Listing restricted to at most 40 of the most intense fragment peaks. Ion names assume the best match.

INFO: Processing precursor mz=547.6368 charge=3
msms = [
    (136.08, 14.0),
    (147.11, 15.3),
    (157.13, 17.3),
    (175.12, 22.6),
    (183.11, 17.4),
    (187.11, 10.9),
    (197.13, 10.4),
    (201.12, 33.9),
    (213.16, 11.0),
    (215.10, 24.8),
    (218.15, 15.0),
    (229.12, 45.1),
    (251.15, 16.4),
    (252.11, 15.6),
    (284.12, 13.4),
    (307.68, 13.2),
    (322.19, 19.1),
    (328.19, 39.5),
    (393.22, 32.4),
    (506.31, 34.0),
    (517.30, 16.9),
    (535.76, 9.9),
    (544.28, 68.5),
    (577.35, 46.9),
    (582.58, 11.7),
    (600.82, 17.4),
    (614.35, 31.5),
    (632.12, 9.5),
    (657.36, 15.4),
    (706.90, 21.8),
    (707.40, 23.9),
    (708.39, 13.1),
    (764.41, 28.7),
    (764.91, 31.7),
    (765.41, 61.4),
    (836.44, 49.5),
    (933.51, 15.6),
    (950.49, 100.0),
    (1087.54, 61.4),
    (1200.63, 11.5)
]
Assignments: y1 +R at 175.12 | y2 +F at 322.19 | y3 +A at 393.22 | y4 +L at 506.31 | y5 +A at 577.35 | y6 +M at 708.39 | y7 +G at 765.41 | y8 +A at 836.44 | y9 +N at 950.49 | y10 +H at 1087.54 | y10++ at 544.28 | y11 +I at 1200.63 | y11++ at 600.82 | y12++ +L at 657.36 | y13++ +V at 706.90 | y14++ +D at 764.41 | b2 +ID at 229.12 | b3 +V at 328.19 | b9 at 933.51 | y10-NH3++ at 535.76 | a2 at 201.12 | internal DV-CO at 187.11 | internal VL at 213.16 | internal DV at 215.10 | internal IH at 251.15 | internal HN at 252.11 | y13++ M+1 at 707.40 | y14++ M+1 at 764.91
Top candidate: IDVLIHNAGMALAFR (0.99)
Formula: C74H121N21O19S; Calculated monoisotopic mass: 1639.8868 Da; Precursor mass error: +1.1 ppm; Explained intensity: 83%; Measured neutral mass: 1639.889 Da

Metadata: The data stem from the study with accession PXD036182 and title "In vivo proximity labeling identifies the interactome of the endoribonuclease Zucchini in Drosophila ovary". Derived from Drosophila melanogaster. The sample: material: ovary; genotype: transgenic Zucchini-TurboID; treatment: bait: Zucchini-TurboID; extract: streptavidin-enriched biotinylated peptides. Digestion: trypsin. Spectra were acquired by HCD fragmentation; the instrument was Orbitrap Eclipse.